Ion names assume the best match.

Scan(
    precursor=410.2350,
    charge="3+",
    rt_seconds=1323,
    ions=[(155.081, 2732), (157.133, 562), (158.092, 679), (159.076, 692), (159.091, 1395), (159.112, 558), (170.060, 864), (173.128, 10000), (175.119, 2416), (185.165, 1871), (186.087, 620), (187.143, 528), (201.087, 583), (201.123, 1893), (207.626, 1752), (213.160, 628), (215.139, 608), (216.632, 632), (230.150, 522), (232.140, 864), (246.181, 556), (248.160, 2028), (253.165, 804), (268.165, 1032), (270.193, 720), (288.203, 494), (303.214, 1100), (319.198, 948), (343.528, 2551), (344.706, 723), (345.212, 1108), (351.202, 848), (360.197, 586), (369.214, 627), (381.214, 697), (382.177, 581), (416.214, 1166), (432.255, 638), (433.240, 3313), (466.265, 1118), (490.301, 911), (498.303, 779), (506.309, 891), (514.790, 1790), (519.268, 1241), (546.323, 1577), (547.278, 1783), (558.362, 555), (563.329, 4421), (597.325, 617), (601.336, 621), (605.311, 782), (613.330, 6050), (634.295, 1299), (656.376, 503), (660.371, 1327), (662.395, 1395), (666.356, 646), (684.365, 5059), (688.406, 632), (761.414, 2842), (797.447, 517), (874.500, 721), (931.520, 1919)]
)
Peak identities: [(158.092, "y1-NH3"), (173.128, "a2"), (175.119, "y1"), (201.123, "b2"), (207.626, "y3-H2O^2+"), (216.632, "y3^2+"), (268.165, "int(LPG)"), (303.214, "y2"), (343.528, "y9^3+"), (369.214, "int(PGLT)"), (381.214, "y6^2+"), (432.255, "y3"), (466.265, "y8^2+"), (514.790, "y9^2+"), (547.278, "y4"), (597.325, "int(PGLTID)"), (660.371, "y5"), (761.414, "y6"), (797.447, "b8"), (874.500, "y7"), (931.520, "y8")]
Interpretation: SLPGLTIDEKR
Probability: 0.65
Next best: SLPGITIDEKR, 0.30
Leucine and isoleucine cannot be told apart here.

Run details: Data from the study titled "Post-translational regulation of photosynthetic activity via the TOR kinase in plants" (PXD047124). organism=Nicotiana benthamiana. Experimental condition: material: leaf; treatment: biotin labelling; time: 30 min; extract: streptavidin enrichment of biotinylated proteins. Protein digestion was performed with trypsin. MS/MS on Q Exactive, fragmentation by HCD.